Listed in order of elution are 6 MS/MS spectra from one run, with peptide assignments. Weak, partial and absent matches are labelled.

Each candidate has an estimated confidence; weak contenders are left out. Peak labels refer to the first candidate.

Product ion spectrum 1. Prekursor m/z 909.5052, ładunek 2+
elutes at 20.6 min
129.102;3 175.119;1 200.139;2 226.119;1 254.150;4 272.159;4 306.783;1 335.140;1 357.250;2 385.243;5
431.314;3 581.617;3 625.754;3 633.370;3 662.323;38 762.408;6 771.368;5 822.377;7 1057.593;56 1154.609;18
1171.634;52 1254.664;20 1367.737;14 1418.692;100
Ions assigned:
- 175.119: y1
- 431.314: y3
- 633.370: y5
- 762.408: y6
- 1057.593: y9
- 1171.634: y10
- 272.159: b3
- 385.243: b4
- 1154.609: y10-NH3
- 254.150: b3-H2O
- 357.250: a4
ID: LSALIM(ox)NPVVESDKKR at M+2
P(correct): 99%

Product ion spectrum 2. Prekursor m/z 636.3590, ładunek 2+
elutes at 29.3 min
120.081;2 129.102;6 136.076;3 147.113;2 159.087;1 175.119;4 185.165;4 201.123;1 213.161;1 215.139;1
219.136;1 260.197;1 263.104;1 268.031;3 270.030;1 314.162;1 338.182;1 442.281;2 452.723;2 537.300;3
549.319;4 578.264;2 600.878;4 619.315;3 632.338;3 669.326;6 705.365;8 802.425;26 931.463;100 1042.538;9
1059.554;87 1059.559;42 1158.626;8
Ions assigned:
- 175.119: y1
- 549.319: y5
- 802.425: y8
- 931.463: y9
- 1059.559: y10
- 1158.626: y11
- 213.161: b2
- 1042.538: y10-NH3
- 185.165: a2
- 120.081: imm. F
ID: IVKED(-h2o)GVGGLFR
P(correct): 85%
Other possibilities: other (15%)

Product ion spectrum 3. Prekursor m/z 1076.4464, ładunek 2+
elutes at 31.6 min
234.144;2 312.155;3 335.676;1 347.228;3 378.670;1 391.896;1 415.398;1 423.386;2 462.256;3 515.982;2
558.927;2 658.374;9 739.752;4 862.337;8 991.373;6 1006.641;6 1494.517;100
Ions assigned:
- 234.144: y2
- 347.228: y3
- 462.256: y4
- 658.374: y6
- 862.337: b7
- 991.373: b8
- 1494.517: b12
- 312.155: int(DPV)
ID: C(pyrocam)TC(cam)RPGFENNC(cam)DPVDISK
P(correct): 35%
Other possibilities: other (65%)

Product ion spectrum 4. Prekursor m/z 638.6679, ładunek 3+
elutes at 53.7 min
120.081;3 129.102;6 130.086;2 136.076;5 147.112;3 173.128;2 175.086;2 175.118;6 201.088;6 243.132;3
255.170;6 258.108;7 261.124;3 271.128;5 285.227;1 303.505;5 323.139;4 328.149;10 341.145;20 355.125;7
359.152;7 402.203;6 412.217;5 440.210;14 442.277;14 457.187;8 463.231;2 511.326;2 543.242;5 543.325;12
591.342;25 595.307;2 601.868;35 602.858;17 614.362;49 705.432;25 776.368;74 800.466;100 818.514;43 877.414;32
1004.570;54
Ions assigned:
- 175.118: y1
- 442.277: y4
- 543.325: y5
- 614.362: y6
- 800.466: y8
- 201.088: b2
- 258.108: b3
- 359.152: b4
- 341.145: b4-H2O
- 440.210: b5-H2O
ID: (fo)-TAGTVGDVAGSAVSVATPVAR
P(correct): 40%
Other possibilities: other (60%)

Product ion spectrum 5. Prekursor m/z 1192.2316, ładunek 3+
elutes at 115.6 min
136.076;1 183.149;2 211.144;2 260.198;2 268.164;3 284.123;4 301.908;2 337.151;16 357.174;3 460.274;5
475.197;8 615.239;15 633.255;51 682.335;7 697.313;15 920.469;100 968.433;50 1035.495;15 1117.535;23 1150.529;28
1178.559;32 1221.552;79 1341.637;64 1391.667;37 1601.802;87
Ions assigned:
- 260.198: y2
- 460.274: y4
- 920.469: y8
- 1035.495: y9
- 1150.529: y10
- 1221.552: y11
- 1391.667: y13
- 1601.802: y15
- 1117.535: y21++
- 968.433: b11
- 1178.559: b13
- 1341.637: b14
- 183.149: int(PL-CO)
- 211.144: int(PL)
- 268.164: int(PLG)
- 284.123: int(PGE)
- 357.174: int(GEGL)
- 136.076: imm. Y
ID: VN(deam)GGPAGEGLDPLYPGESFDPLGLADDPDTFAELK
P(correct): 75%
Other possibilities: other (25%)

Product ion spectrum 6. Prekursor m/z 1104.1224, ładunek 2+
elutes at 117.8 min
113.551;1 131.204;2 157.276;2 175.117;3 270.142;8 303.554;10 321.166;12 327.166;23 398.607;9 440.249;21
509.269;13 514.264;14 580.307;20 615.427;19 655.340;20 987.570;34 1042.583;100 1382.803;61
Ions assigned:
- 175.117: y1
- 615.427: y5
- 1042.583: y10
- 1382.803: y14
- 270.142: b3
- 327.166: b4
- 440.249: b5
- 655.340: b8
- 509.269: b6-H2O
- 580.307: b7-H2O
ID: (fo)-AVAGLSAGGIGALVGSPADLTLIR
P(correct): 40%
Other possibilities: other (60%)

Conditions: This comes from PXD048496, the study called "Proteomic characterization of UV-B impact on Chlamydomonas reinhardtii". Taxonomy: Chlamydomonas reinhardtii. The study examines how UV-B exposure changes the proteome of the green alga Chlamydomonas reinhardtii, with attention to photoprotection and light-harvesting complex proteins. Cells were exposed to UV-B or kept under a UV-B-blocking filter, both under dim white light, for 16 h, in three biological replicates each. Recorded for this sample: material: cells, membrane-enriched pellet; treatment: UV-B; time: 16 h; medium: High Salt Medium. Protease for the digest: trypsin. Spectrometer: Q Exactive HF.